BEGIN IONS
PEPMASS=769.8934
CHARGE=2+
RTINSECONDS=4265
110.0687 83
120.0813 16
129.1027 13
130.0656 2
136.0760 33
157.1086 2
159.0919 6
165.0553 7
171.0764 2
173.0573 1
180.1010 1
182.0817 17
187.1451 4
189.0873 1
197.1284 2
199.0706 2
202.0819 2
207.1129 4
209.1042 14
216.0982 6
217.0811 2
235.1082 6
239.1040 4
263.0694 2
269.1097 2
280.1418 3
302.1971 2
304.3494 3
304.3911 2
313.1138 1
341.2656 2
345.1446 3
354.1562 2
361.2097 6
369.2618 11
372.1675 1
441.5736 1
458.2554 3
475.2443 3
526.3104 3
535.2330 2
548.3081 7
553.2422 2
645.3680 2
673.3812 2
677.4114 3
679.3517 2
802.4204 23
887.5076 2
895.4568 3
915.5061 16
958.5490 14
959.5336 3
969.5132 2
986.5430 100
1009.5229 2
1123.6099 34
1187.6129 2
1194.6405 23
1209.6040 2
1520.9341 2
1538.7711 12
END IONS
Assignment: RQIQFEIAHAYY - firm, 99%
Chemical formula: C72H103N19O19
Theoretical neutral mass: 1537.7678 Da
Explained intensity: 63%
From protein: KIF-binding protein (KIFBP, Q96EK5)
Precursor neutral mass: 1537.772 Da
Peak assignments:
986.54,b8
1123.61,b9
136.08,imm(Y)
802.42,b6
1194.64,b10
182.08,y1
915.51,b7
120.08,imm(F)
209.10,AH internal
958.55,a8
1538.77,prec
235.11,AY internal
207.11,AY-CO internal
345.14,y2
280.14,AHA internal
526.31,b4
458.26,b7(2+)
887.51,a7
679.35,b11(2+)
553.24,y4
969.51,b8-NH3
673.38,b5
535.23,y4-H2O
372.17,HAY internal

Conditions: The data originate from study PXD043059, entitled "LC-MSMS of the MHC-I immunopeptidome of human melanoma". Organism: Homo sapiens. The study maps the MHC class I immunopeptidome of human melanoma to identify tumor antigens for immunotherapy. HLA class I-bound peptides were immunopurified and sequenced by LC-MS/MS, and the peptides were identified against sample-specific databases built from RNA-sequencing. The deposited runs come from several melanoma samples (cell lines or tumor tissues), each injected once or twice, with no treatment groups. Conditions of this sample: extract: MHC class I immunoprecipitated peptides. No protease digestion was performed before the peptides were measured. What were the spectra measured on? orbitrap.